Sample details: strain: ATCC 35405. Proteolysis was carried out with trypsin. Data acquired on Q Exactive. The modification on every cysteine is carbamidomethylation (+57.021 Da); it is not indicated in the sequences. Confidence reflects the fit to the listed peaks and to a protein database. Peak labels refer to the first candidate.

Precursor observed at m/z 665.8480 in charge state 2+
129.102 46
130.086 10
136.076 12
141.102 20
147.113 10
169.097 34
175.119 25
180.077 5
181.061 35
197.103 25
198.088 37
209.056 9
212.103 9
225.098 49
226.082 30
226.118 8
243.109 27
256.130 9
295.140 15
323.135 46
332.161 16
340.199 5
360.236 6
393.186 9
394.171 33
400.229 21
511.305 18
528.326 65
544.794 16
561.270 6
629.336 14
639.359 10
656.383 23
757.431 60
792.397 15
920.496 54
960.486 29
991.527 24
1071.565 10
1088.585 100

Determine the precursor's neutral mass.
The calculation (m/z − 1.00728) × 2 returns 1329.681 Da.

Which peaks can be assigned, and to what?
mz,ion
1088.585,y10
528.326,y5
757.431,y7
920.496,y8
225.098,b2-H2O
323.135,b3-NH3
129.102,y1-H2O
169.097,int PA
394.171,b4-NH3
226.082,b2-NH3
243.109,b2
991.527,y9
656.383,y6
141.102,int PA-CO
332.161,int PAY
544.794,y10²⁺
136.076,imm Y
147.113,y1
1071.565,y10-NH3
639.359,y6-NH3
130.086,y1-NH3
393.186,b4-H2O
212.103,int NP
226.118,int QP
561.270,int PAYTQ
360.236,y3

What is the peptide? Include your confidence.
1) QNPAYTQPAGRK [confident, 99%]

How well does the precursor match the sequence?
Error in ppm: +1.9 (calculated m/z 665.8468).